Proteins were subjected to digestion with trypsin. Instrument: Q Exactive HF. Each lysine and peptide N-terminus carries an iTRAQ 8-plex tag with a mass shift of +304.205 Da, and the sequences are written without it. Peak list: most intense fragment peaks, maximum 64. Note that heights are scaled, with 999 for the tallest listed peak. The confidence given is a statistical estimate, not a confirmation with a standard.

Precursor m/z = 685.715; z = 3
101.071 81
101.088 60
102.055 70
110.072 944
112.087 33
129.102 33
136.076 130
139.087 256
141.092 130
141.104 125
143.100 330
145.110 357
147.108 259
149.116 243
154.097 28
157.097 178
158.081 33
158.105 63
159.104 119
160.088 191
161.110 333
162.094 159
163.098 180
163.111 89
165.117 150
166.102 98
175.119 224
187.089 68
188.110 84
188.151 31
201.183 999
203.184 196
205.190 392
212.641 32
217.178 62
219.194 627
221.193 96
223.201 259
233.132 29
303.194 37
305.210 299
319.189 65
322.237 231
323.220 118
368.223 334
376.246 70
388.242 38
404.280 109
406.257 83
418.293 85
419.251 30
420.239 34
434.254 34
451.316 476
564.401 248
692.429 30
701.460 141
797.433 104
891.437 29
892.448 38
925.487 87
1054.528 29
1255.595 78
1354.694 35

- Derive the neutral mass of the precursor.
  The calculation (m/z − 1.00728) × 3 returns 2054.123 Da.

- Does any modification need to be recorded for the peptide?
  No, none.

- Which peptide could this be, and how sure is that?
  TYDLQESNVHLK 0.99

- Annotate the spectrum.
  110.072 immonium H
451.316 y1
305.210 tag ion
564.401 y2
701.460 y3
136.076 immonium Y
797.433 b4
925.487 b5
406.257 b1
101.071 immonium Q
1255.595 b8
102.055 immonium E
1354.694 b9
1054.528 b6

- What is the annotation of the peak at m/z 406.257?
  That peak, m/z 406.257, is b1: the first residue (T), charge 1+.